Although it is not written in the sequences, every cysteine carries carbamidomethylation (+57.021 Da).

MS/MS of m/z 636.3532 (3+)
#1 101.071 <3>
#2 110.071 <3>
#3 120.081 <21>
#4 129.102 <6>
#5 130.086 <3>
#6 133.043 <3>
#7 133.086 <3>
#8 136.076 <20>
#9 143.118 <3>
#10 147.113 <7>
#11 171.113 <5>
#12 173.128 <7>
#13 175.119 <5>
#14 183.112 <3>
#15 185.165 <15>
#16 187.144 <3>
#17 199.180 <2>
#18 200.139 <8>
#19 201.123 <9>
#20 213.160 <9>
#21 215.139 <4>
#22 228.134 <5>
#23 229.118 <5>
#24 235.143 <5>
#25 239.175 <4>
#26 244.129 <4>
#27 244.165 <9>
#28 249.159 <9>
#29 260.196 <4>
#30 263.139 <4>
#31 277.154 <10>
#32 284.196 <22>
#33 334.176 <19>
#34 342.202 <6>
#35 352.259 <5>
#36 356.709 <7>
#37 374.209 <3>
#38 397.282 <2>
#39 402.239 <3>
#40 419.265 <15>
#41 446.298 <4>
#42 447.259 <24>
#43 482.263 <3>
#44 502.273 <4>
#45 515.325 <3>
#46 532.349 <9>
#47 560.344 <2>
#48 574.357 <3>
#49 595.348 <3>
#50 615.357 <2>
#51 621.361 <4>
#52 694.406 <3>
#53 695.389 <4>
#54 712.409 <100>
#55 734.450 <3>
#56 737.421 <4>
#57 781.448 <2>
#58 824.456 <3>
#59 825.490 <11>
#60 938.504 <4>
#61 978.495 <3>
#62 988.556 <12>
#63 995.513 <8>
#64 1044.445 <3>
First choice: IVELGTVSLGNSYQSVLK - 99%
PTMs: none; Elemental formula: C85H143N21O28; Theoretical neutral mass: 1906.0411 Da; Error: -1.8 ppm; Backbone bonds with an ion: 10 of 17; Neutral mass: 1906.038 Da; Residues whose order the peaks leave open: I1-V2, L4-L9, S15-V16
Fragment assignments:
147.113: y1
260.196: y2
446.298: y4
574.357: y5
737.421: y6
824.456: y7
938.504: y8
995.513: y9
213.160: b2
342.202: b3
129.102: y1-H2O
130.086: y1-NH3
215.139: y4-NH3²⁺
978.495: y9-NH3
595.348: b6-H2O
694.406: b7-H2O
781.448: b8-H2O
185.165: a2
101.071: Imm-Q
136.076: Imm-Y

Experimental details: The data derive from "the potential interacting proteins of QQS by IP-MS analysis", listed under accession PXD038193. The sample under study is from Arabidopsis thaliana. Recorded for this sample: material: anthers; time: flower stage 12-15; genotype: wild type; extract: anti-FLAG immunoprecipitation. Digest: trypsin. Note that the data were acquired on LTQ with HCD fragmentation.